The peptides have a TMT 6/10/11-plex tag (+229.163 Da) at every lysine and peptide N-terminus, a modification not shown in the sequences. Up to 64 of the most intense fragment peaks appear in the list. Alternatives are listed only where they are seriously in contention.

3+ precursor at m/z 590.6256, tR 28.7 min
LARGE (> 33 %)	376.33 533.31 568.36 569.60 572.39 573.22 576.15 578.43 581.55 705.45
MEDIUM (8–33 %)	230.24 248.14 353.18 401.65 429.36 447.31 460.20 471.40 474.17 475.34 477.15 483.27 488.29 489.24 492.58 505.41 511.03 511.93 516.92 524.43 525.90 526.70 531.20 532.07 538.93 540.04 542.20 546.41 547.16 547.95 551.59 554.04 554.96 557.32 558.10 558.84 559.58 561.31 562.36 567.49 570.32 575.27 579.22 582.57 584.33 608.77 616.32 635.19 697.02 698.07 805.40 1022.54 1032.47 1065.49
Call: FQAEPYGLEDDTR
Reliability: near certain, 99%
Modifications: only the fixed ones
Molecular formula: C75[13C]4H117N18[15N]O27
Precursor error: +4.5 ppm
Bonds covered: 6 of 12
Organism: Homo sapiens
Neutral mass: 1768.855 Da
Peak identities: b6^2+ (483.27), b2-NH3 or y4-H2O (488.29), y4-NH3 (489.24), b2 (505.41), b7^2+ (511.93), y9^2+ (533.31), b8^2+ (568.36), b3 (576.15), y5 (635.19), b4 (705.45), y7 (805.40), b7 (1022.54), y9 (1065.49)

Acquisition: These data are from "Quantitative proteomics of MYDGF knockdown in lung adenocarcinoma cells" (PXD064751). The material is from Homo sapiens. Peptides were produced with trypsin as the protease. Measured on Orbitrap Fusion Lumos (CID). Fragments were measured at unit resolution, so match them within 0.5 m/z.